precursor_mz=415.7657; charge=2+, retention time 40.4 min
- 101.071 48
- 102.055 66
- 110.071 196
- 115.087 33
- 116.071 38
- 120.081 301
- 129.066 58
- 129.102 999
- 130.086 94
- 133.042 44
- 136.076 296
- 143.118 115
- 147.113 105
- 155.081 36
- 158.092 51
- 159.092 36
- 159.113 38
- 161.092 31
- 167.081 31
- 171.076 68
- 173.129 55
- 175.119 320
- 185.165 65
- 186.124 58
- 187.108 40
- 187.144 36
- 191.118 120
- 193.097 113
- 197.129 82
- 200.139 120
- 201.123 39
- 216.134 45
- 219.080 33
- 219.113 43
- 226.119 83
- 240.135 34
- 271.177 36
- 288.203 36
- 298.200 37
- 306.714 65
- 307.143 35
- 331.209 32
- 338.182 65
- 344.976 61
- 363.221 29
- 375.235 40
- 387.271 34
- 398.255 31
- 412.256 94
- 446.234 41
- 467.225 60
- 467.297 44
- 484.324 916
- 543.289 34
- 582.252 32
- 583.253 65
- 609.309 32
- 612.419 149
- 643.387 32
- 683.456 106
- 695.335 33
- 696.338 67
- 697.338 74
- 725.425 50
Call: FAKPVLR (secure, 99%)
Precursor mass error: -0.7 ppm; Explained intensity: 36%; Bonds covered: 6 of 6; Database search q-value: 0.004; Observed mass: 829.517 Da; Residues the ladder does not order: none
Peak labels: y_1 = 175.119; y_2 = 288.203; y_3 = 387.271; y_4 = 484.324; y_5 = 612.419; y_5^2+ = 306.714; y_6 = 683.456; b_2 = 219.113; y_1-NH3 = 158.092; y_2-NH3 = 271.177; y_4-NH3 = 467.297; y_5-NH3^2+ = 298.200; a_2 = 191.118; Imm-F = 120.081

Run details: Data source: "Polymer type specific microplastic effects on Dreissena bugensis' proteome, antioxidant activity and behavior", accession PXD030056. The sample was taken from Dreissena rostriformis bugensis. Conditions of this sample: material: digestive gland. Proteins were digested with trypsin. Instrument | Q Exactive HF-X.